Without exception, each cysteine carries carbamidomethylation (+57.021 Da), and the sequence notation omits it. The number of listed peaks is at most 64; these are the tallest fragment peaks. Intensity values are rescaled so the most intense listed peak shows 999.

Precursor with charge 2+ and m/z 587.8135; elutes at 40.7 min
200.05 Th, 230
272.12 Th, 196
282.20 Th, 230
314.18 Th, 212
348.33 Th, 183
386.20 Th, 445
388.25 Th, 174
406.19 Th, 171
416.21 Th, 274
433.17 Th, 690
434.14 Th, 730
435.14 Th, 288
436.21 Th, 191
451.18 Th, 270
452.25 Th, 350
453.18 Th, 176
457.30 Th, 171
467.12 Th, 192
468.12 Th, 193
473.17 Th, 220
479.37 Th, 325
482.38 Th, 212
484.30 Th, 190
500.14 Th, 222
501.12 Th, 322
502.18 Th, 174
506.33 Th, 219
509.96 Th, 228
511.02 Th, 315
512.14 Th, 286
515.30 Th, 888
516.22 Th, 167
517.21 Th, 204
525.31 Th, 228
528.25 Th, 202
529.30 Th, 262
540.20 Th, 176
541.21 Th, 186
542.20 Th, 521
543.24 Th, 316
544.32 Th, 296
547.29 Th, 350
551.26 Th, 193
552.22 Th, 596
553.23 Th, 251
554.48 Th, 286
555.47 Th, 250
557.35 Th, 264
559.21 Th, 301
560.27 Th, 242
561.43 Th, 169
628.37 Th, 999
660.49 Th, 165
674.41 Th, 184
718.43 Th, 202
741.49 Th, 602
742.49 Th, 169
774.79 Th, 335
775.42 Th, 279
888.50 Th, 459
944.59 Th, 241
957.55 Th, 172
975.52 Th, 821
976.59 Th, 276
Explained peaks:
628.37,y5
515.30,y4
975.52,y8
434.14,b4
741.49,y6
552.22,y9++
888.50,y7
386.20,y3
547.29,b5
435.14,b4 13C
976.59,y8 13C
416.21,b4-H2O
529.30,b5-H2O
200.05,b2
272.12,y2
957.55,y8-H2O
406.19,a4
742.49,y6 13C
516.22,y4 13C
660.49,b6
Leading candidate: AQSFLIENPR [very strong]
Modifications: none; Formula: C52H83N15O16; Calculated mass: 1173.6142 Da; Precursor mass error: -1.5 ppm; Share of listed intensity explained: 43%; Bonds covered: 8 of 9; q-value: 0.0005; Protein's organism: Trypanosoma cruzi; Order taken from the database: P9-R10

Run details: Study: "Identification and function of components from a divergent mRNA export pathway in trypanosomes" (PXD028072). Biological source: Trypanosoma cruzi Dm28c. Affinity-purified proteins were run into 4–12% NuPAGE gel, silver-stained, excised and digested in-gel with trypsin; peptides were analysed by nano LC-MS/MS on C18 with an Orbitrap (data-dependent CID). Sample details: strain: Dm28c; genotype: wild type. Enzyme used for proteolysis: trypsin. Measured on LTQ Orbitrap XL ETD. Fragment m/z values are accurate only to about 0.5.